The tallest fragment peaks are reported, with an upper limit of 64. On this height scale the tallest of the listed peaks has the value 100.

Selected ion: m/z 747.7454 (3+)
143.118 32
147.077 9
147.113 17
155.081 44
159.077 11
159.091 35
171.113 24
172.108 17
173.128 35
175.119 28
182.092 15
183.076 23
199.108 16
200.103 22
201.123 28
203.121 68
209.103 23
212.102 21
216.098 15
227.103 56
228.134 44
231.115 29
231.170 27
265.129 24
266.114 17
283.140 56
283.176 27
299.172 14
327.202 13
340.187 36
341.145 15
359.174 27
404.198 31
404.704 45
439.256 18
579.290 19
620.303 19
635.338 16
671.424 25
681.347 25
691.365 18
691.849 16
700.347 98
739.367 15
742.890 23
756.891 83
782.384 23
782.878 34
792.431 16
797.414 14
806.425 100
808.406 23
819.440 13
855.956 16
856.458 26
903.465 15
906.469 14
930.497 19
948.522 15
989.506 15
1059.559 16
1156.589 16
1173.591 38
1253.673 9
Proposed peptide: MVQSKKDIENPEIVVQATVL
Confidence in the match: confident, 99%
Modified residues: none
Intensity explained: 38%
Backbone bonds with an ion: 10 of 19
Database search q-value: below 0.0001
Protein match: Pyridoxal kinase (PDXK, A0A9L0T5A6)
Protein positions: 372-391
Residues whose order the peaks leave open: M1-V2, S4-I8, P11-E12, Q16-T18, V19-L20
Assigned peaks:
ion	m/z
a2	203.121
b2	231.115
y2	231.170
internal VQA	299.172
internal VVQ	327.202
internal PEI	340.187
internal ENP	341.145
b3	359.174
internal PEIV	439.256
b12²⁺	700.347
b13²⁺	756.891
b14-H2O²⁺	797.414
b14²⁺	806.425
b15²⁺	855.956
b15²⁺ M+1	856.458
b8	930.497
b9	1059.559
b10	1173.591

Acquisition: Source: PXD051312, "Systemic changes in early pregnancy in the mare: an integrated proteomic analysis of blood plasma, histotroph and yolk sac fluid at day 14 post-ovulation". Organism of origin: Equus caballus. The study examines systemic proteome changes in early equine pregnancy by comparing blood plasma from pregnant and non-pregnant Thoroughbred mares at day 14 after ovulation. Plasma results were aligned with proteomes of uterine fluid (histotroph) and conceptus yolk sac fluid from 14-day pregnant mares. The digestion used trypsin. Fragment ions were generated by HCD.